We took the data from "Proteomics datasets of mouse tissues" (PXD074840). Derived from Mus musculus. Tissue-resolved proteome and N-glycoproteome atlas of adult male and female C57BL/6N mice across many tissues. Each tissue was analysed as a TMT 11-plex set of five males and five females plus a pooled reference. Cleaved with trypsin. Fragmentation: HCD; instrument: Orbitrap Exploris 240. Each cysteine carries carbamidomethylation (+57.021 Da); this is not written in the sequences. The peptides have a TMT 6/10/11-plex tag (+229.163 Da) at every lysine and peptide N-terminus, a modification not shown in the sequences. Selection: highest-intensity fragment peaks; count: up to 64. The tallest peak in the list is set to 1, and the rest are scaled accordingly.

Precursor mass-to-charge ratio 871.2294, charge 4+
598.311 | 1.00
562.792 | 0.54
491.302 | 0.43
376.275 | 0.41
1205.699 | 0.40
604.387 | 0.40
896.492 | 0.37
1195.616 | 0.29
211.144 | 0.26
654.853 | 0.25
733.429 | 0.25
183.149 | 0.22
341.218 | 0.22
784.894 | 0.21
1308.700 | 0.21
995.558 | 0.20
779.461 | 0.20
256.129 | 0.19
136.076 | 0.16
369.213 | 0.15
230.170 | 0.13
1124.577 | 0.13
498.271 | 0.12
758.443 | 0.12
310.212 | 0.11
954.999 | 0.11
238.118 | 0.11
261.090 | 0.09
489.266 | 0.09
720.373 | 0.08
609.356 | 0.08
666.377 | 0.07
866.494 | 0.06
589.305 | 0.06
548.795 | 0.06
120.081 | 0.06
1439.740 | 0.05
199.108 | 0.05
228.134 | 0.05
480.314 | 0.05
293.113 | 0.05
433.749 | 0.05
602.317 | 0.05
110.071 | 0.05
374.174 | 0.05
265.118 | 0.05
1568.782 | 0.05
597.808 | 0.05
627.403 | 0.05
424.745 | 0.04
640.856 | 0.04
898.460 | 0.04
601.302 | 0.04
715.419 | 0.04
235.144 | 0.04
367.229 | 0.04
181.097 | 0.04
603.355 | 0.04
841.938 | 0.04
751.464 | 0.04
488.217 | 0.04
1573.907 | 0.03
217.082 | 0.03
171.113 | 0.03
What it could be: {"HLEGLSEEAIMELNLPTGIPIVYELDK": "very high"}
PTMs: only the fixed ones
Elemental formula: C152[13C]8H259N33[15N]2O48S
Calculated mass: 3480.8832 Da
Share of listed intensity explained: 94%
Bond coverage: 21 of 26
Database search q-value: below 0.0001
Protein match: Phosphoglycerate mutase 1 (Pgam1, Q9DBJ1)
Neutral mass: 3480.888 Da
Order taken from the database: L13-N14, P16-I19, P20-I21
Assigned peaks:
598.311: b9 2+
562.792: b8 2+
491.302: y2
376.275: y1
1205.699: y8
604.387: y3
896.492: y5
1195.616: b9
211.144: internal LP
654.853: b10 2+
733.429: y4
183.149: internal LP-CO
341.218: internal LNL
784.894: b12 2+
1308.700: b10
995.558: y6
779.461: b5
256.129: internal PTG
136.076: imm(Y)
369.213: internal LPTG
230.170: cleaved tag
1124.577: b8
498.271: b7 2+
310.212: internal PIV
954.999: b15 2+
238.118: internal PTG-H2O
261.090: internal ME
489.266: b7-H2O 2+
720.373: b11 2+
609.356: b3
666.377: b4
866.494: b6
589.305: b9-H2O 2+
1439.740: b11
199.108: internal PT
228.134: internal LN
480.314: b2
293.113: internal YE
433.749: b6 2+
602.317: internal PIVYE
110.071: imm(H)
374.174: internal IME
265.118: internal YE-CO
1568.782: b12
424.745: b6-H2O 2+
898.460: b14 2+
715.419: y4-H2O
367.229: b1
181.097: internal PT-H2O
603.355: y8 2+
751.464: a5
488.217: internal MELN
1573.907: y12
217.082: internal SE
171.113: internal GL